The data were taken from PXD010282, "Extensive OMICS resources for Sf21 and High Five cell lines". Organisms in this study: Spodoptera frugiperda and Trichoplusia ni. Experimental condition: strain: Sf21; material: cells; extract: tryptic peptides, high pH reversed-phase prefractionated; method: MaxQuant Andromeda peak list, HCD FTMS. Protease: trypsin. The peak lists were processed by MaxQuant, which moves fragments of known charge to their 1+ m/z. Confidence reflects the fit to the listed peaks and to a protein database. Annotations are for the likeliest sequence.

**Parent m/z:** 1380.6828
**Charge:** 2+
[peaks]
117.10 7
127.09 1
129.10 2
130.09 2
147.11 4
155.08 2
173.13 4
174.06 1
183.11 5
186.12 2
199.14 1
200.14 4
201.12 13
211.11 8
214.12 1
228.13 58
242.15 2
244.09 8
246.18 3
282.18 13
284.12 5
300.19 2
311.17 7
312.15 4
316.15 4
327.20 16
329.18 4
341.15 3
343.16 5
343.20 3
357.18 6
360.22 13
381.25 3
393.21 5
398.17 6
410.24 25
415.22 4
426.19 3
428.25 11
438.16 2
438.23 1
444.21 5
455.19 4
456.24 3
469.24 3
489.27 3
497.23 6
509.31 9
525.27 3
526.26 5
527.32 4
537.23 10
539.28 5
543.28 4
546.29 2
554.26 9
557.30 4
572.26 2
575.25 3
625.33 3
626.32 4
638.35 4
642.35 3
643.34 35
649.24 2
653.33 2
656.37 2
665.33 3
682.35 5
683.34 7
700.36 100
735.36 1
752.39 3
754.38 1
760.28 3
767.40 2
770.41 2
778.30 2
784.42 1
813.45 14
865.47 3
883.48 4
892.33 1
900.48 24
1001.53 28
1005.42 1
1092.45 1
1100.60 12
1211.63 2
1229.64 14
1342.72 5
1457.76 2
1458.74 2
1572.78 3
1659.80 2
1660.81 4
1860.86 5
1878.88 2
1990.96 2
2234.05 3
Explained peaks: 147.11 is y1 +K, 246.18 is y2 +V, 360.22 is y3 +N, 489.27 is y4 +E, 546.29 is y5 +G, 643.34 is y6 +P, 700.36 is y7 +G, 813.45 is y8 +I, 900.48 is y9 +S, 1001.53 is y10 +T, 1100.60 is y11 +V, 1229.64 is y12 +E, 1342.72 is y13 +I, 1457.76 is y14 +D, 1572.78 is y15 +D, 1659.80 is y16 +S, 1990.96 is y18 +LW(+31.99), 2234.05 is y20 +DQ, 228.13 is b2 +VQ, 327.20 is b3 +V, 428.25 is b4 +T, 527.32 is b5 +V, 642.35 is b6 +D, 770.41 is b7 +Q, 883.48 is b8 +L, 129.10 is y1-H2O, 130.09 is y1-NH3, 343.20 is y3-NH3, 625.33 is y6-H2O, 626.32 is y6-NH3, 682.35 is y7-H2O, 683.34 is y7-NH3, 1211.63 is y12-H2O, 211.11 is b2-NH3, 410.24 is b4-H2O, 509.31 is b5-H2O, 752.39 is b7-H2O, 865.47 is b8-H2O, 200.14 is a2, 127.09 is int. GP-CO, 155.08 is int. GP, 173.13 is int. VT-CO, 183.11 is int. VT-H2O, 186.12 is int. NV-CO, 201.12 is int. VT, 214.12 is int. NV, 242.15 is int. QL, 244.09 is int. DQ, 282.18 is int. VTV-H2O, 284.12 is int. PGE, 300.19 is int. VTV, 311.17 is int. QVT-H2O, 316.15 is int. TVD, 329.18 is int. QVT, 341.15 is int. GPGE, 343.16 is int. VDQ, 357.18 is int. DQL, 398.17 is int. PGEN, 415.22 is int. VTVD, 444.21 is int. TVDQ, 456.24 is int. VDQL, 497.23 is int. PGENV, 575.25 is int. DQLW(+31.99), 1660.81 is y16 13C
Candidate: VQVTVDQLW(+31.99)SDDIEVTSIGPGENVK - 90%
Theoretical neutral mass: 2759.3501 Da
Matched intensity: 83%
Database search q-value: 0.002
Observed mass: 2759.351 Da